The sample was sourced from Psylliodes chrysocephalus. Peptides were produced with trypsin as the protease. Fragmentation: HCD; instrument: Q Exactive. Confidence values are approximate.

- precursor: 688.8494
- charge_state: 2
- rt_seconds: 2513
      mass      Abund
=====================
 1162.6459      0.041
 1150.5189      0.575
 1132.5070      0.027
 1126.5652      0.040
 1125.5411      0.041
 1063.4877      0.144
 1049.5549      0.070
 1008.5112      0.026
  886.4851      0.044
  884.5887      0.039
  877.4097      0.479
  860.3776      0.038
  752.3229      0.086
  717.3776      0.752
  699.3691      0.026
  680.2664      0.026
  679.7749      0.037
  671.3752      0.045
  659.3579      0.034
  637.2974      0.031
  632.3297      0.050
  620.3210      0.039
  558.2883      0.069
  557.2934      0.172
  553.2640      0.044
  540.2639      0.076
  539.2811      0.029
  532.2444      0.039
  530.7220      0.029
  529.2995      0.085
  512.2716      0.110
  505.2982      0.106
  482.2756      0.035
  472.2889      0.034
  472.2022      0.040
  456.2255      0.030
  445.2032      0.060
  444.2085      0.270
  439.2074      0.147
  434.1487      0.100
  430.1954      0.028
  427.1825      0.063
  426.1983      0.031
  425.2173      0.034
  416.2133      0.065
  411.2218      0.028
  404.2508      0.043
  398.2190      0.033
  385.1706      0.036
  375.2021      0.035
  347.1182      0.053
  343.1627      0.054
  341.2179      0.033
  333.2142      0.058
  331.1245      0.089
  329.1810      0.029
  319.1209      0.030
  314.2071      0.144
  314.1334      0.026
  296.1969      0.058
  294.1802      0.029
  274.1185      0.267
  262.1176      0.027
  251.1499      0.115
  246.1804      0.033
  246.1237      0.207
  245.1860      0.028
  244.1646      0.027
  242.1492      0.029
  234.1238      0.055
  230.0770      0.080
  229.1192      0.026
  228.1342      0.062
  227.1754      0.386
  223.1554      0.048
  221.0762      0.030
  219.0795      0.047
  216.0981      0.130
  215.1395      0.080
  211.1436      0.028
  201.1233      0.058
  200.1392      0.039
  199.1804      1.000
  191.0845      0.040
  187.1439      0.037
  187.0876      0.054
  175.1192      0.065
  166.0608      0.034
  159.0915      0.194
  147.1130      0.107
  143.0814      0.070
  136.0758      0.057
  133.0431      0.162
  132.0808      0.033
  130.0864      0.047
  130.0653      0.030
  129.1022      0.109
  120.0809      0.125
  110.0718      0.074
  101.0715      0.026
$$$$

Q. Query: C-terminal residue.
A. That is lysine (K).

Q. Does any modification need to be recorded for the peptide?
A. Yes, as follows: carbamidomethylation on C5.

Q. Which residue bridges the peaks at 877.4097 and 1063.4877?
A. The separation is 186.0780, consistent with tryptophan (W) at residue mass 186.0793.

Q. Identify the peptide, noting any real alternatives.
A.
- LISWC(cam)PDTASVK, confident, 99%

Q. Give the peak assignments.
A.
| m/z | ion |
|---|---|
| 129.1022 | y(1)-H2O |
| 130.0864 | y(1)-NH3 |
| 133.0431 | imm(C(cam)) |
| 147.1130 | y(1) |
| 159.0915 | imm(W) |
| 199.1804 | a(2) |
| 201.1233 | int IS |
| 227.1754 | b(2) |
| 246.1237 | int SW-CO |
| 246.1804 | y(2) |
| 274.1185 | int SW |
| 296.1969 | b(3)-H2O |
| 314.1334 | int PDT |
| 314.2071 | b(3) |
| 319.1209 | int WC(cam)-CO |
| 333.2142 | y(3) |
| 347.1182 | int WC(cam) |
| 385.1706 | int PDTA |
| 404.2508 | y(4) |
| 434.1487 | int SWC(cam) |
| 439.2074 | y(8)^2 |
| 472.2022 | int PDTAS |
| 482.2756 | b(4)-H2O |
| 505.2982 | y(5) |
| 532.2444 | y(9)^2 |
| 620.3210 | y(6) |
| 699.3691 | y(7)-H2O |
| 717.3776 | y(7) |
| 860.3776 | y(8)-NH3 |
| 877.4097 | y(8) |
| 1063.4877 | y(9) |
| 1132.5070 | y(10)-H2O |
| 1150.5189 | y(10) |